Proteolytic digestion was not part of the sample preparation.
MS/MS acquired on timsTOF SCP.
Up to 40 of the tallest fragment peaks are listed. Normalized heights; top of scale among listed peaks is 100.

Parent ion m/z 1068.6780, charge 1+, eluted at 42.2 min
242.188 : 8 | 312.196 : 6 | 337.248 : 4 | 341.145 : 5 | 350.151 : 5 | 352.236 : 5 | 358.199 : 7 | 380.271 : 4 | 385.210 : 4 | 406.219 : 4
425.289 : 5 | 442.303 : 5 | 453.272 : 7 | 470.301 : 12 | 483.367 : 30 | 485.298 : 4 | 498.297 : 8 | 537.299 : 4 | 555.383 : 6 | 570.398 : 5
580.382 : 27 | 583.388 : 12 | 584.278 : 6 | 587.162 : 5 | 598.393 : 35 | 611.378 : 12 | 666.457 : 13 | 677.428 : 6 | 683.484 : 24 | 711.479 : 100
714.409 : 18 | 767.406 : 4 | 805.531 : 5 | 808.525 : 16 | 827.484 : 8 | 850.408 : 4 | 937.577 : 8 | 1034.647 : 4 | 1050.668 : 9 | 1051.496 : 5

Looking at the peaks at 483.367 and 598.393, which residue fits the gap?
A gap of 115.026 fits aspartate (D), residue mass 115.027.

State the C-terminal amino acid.
Leucine or isoleucine [L/I].

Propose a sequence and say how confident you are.
1. KLLKDLPEL (confidence 0.99)

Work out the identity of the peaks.
y3 at 358.199, y6 at 714.409, y7 at 827.484, b2 at 242.188, b4 at 483.367, b5 at 598.393, b6 at 711.479, b7 at 808.525, b8 at 937.577, y4-H2O at 453.272, b5-H2O at 580.382, a5 at 570.398, a6 at 683.484, precursor-H2O at 1050.668, int LLKD at 470.301

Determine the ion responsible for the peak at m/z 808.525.
Ion b7 is the peak at m/z 808.525: the first 7 residues (KLLKDLP), charge 1+.

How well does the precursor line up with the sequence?
That is an error of +10.9 ppm, since the calculated m/z is 1068.6663.

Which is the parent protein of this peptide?
Programmed cell death protein 4 (PDCD4, Q53EL6), residues 242 to 250.

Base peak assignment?
Identity of m/z 711.479: b6 - the first 6 residues (KLLKDL), charge 1+.